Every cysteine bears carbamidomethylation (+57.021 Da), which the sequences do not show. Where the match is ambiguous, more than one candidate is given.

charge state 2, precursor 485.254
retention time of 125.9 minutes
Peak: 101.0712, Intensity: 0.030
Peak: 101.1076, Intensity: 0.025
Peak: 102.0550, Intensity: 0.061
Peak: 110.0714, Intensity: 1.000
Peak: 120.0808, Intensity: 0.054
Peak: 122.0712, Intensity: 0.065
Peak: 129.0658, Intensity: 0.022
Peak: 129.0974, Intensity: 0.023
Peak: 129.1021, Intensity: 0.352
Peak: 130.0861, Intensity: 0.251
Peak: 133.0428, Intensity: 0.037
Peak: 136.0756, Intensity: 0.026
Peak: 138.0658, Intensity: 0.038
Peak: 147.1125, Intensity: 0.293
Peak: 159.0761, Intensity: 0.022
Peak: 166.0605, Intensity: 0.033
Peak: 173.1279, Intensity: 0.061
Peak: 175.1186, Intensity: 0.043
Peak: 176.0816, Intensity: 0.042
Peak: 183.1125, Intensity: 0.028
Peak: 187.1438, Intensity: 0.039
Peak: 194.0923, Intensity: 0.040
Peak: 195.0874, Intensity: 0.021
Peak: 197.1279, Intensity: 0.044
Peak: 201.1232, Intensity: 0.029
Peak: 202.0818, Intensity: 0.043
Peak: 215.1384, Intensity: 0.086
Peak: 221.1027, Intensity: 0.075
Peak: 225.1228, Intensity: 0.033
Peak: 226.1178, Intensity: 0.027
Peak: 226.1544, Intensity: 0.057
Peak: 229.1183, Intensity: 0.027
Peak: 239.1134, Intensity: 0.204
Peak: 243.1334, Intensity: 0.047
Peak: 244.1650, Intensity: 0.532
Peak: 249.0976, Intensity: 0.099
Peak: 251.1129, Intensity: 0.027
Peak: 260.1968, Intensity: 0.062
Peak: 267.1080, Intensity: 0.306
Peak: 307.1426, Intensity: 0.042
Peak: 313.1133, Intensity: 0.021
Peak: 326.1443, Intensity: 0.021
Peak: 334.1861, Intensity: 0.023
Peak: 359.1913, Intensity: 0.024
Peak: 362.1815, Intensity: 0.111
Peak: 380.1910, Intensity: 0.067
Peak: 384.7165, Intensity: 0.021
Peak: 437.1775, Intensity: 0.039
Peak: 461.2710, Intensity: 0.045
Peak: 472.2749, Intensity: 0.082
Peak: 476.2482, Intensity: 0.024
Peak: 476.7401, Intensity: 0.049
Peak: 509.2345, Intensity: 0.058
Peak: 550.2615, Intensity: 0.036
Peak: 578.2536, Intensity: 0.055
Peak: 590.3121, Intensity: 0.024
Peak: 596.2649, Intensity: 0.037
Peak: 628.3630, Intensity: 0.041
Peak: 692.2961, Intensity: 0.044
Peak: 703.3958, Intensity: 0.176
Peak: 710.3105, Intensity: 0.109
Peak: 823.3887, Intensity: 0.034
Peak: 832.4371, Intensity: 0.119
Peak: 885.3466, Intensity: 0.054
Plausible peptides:
* HEIESNLK [99%]
PTMs: none | Formula: C41H68N12O15 | Theoretical neutral mass: 968.4927 Da | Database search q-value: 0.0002 | Measured neutral mass: 968.493 Da | Order not fixed by the main ion series: none
What each peak is: 101.1076 imm(K); 102.0550 imm(E); 110.0714 imm(H); 129.1021 y1-H2O; 130.0861 y1-NH3; 147.1125 y1; 202.0818 int SN; 225.1228 int EI-H2O; 239.1134 a2; 243.1334 int EI; 249.0976 b2-H2O; 260.1968 y2; 267.1080 b2; 362.1815 b3-H2O; 380.1910 b3; 461.2710 y4; 476.2482 prec-H2O^2; 476.7401 prec-NH3^2; 509.2345 b4; 578.2536 b5-H2O; 590.3121 y5; 596.2649 b5; 692.2961 b6-H2O; 703.3958 y6; 710.3105 b6; 823.3887 b7; 832.4371 y7
Probable co-eluting peptide: ITHSCNDGVIDPK, 3+, precursor 485.90. Ions: 215.1384 b2; 244.1650 y2; 359.1913 y3; 472.2749 y4; 628.3630 y6; 885.3466 b8

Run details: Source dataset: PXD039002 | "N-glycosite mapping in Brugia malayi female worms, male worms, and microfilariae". The sample was sourced from Brugia malayi. Conditions of this sample: material: whole worms; time: adult male; treatment: PNGase F deglycosylation in 18O water; extract: total tryptic peptides (no enrichment). Proteins were cut into peptides with trypsin. MS instrument: Q Exactive.